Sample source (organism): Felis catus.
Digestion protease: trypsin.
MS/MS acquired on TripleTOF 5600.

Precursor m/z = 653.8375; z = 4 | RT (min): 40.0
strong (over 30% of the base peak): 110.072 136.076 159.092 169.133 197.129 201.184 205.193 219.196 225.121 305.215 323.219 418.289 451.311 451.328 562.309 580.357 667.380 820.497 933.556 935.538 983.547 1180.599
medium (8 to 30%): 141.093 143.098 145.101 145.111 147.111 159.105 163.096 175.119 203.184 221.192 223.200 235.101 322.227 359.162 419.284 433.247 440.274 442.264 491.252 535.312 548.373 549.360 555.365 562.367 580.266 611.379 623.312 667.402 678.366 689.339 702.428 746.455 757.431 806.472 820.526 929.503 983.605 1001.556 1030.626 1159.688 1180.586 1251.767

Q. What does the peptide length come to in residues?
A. 17 residues.

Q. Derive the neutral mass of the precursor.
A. 2611.321 Da, which is the difference m/z − 1.00728 multiplied by 4.

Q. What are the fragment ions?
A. 451.31: y1, 1180.60: b7, 136.08: imm Y, 305.22: cleaved tag, 580.36: y2, 110.07: imm H, 702.43: b3, 442.26: b1, 667.40: y3, 433.25: b4++, 555.37: b2

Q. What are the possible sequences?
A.
1) [iTRAQ8plex]-HLFYAEDFSTMGEISEK[iTRAQ8plex]: 99%

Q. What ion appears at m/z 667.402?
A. What appears at m/z 667.402 is y3, namely the last 3 residues (SEK), charge 1+.

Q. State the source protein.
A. VWFA domain-containing protein (MATN2, A0ABI7ZMB3), residues 814 to 830.

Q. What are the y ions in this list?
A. y1, y2 and y3.